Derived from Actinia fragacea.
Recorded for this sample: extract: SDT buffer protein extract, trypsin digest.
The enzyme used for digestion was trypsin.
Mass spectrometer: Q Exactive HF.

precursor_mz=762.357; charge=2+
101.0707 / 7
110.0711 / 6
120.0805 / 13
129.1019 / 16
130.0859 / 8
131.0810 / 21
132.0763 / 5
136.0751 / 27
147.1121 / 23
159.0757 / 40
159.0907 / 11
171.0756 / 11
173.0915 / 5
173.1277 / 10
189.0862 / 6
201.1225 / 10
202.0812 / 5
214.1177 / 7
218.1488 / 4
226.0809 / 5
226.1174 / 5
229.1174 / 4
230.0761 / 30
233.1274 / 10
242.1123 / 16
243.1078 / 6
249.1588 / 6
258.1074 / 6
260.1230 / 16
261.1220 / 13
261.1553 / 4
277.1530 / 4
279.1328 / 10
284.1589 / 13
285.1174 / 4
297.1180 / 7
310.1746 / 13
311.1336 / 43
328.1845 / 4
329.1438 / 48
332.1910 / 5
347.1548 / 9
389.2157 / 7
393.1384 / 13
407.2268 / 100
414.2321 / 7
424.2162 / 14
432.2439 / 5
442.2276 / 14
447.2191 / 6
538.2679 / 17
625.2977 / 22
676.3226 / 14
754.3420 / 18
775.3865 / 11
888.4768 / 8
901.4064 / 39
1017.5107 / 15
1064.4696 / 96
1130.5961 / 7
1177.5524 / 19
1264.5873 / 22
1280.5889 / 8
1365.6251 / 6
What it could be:
  SATSIYFESMPYK	99%
Formula: C70H102N14O22S
Calculated monoisotopic mass: 1522.7014 Da
Bonds covered: 11 of 12
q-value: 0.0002
Peaks accounted for:
120.0805 imm F
129.1019 y1-H2O
130.0859 y1-NH3
131.0810 a2
136.0751 imm Y
147.1121 y1
159.0757 b2
171.0756 int(TS-H2O)
173.0915 int(AT)
173.1277 int(SI-CO)
189.0862 int(TS)
201.1225 int(SI)
233.1274 int(PY-CO)
242.1123 b3-H2O
249.1588 int(IY-CO)
260.1230 b3
261.1220 int(PY)
277.1530 int(IY)
310.1746 y2
329.1438 b4-H2O
347.1548 b4
389.2157 y3-H2O
407.2268 y3
442.2276 b5-H2O
538.2679 y4
625.2977 y5
754.3420 y6
901.4064 y7
1064.4696 y8
1177.5524 y9
1264.5873 y10
1365.6251 y11